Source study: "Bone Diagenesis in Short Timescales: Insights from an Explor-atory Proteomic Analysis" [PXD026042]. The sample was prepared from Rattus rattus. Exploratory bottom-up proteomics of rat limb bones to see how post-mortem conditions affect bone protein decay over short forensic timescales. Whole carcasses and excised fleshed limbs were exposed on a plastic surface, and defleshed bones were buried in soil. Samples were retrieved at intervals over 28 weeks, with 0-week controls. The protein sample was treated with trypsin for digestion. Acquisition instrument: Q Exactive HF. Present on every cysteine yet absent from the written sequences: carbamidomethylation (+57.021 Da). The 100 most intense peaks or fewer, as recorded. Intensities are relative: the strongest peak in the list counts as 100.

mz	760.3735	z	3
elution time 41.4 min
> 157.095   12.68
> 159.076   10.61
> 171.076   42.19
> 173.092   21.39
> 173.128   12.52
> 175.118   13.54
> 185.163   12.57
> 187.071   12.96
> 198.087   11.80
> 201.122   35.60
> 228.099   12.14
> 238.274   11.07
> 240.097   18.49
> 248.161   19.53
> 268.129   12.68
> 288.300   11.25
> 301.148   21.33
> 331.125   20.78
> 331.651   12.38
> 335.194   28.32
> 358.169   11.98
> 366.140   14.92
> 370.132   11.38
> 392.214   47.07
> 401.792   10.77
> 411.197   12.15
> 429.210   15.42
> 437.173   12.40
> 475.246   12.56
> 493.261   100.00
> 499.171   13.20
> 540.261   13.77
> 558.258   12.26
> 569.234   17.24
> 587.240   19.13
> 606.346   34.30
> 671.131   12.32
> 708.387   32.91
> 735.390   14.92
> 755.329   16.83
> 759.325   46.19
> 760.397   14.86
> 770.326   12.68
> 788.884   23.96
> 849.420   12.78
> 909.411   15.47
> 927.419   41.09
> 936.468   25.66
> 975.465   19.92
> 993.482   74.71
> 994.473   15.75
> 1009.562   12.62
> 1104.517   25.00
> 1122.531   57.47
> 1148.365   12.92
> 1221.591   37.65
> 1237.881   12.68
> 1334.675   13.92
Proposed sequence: TAQGAGSADVSLVEGSNEITGSTK
Reliability: 99%
PTMs: none | Formula: C92H155N27O40 | Intensity explained: 58% | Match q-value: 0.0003 | Neutral mass: 2278.099 Da | Residues the ladder does not order: T1-A2, G6-S11, T23-K24
Peak assignments: 248.161 -> y2 +TK; 335.194 -> y3 +S; 392.214 -> y4 +G; 493.261 -> y5 +T; 606.346 -> y6 +I; 735.390 -> y7 +E; 849.420 -> y8 +N; 936.468 -> y9 +S; 993.482 -> y10 +G; 1122.531 -> y11 +E; 1221.591 -> y12 +V; 1334.675 -> y13 +L; 173.092 -> b2 +TA; 301.148 -> b3 +Q; 358.169 -> b4 +G; 429.210 -> b5 +A; 475.246 -> y5-H2O; 975.465 -> y10-H2O; 1104.517 -> y11-H2O; 411.197 -> b5-H2O; 927.419 -> b11-H2O; 159.076 -> int. SA; 173.128 -> int. SL-CO; 187.071 -> int. AD; 201.122 -> int. SL; 331.125 -> int. SNE